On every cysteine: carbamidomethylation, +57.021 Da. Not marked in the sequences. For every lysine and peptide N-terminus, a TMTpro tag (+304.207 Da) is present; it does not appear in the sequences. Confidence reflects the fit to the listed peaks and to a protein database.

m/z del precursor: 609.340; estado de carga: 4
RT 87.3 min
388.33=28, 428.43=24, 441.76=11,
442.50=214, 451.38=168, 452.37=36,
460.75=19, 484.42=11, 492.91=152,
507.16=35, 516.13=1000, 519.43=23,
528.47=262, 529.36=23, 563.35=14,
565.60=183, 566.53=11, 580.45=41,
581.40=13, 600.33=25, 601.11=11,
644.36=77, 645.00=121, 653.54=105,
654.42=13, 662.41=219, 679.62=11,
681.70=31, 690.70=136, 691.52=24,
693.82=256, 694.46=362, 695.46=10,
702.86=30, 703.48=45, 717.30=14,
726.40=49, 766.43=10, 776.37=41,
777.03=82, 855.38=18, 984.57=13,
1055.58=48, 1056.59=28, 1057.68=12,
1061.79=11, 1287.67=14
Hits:
  SNGYEEAYSVFKK (high)
Modified residues: only the fixed ones | Chemical formula: C93[13C]21H175N19[15N]6O32 | Bonds covered: 7 of 12 | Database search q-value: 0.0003
Matched peaks:
  442.50 y2^2
  451.38 y1
  452.37 y1 isotope
  492.91 b6^2
  516.13 y3^2
  519.43 b7-H2O^2
  528.47 b7^2
  565.60 y4^2
  644.36 b9-H2O^2
  653.54 b9^2
  690.70 y6^2
  693.82 b10-H2O^2
  702.86 b10^2
  726.40 b4
  776.37 b11^2
  984.57 b6
  1055.58 b7
  1056.59 b7 isotope

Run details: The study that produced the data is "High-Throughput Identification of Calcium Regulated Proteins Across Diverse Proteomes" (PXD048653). The origin of the sample is Homo sapiens. Sample details: strain: HEK293T; material: cell lysate, soluble fraction after heating; treatment: thermal gradient 42-62 °C (PISA); fraction: 2. The sample was digested using trypsin. Instrument used: Orbitrap Eclipse. Fragmentation used: CID. The fragment scans are low resolution (about ±0.5 m/z).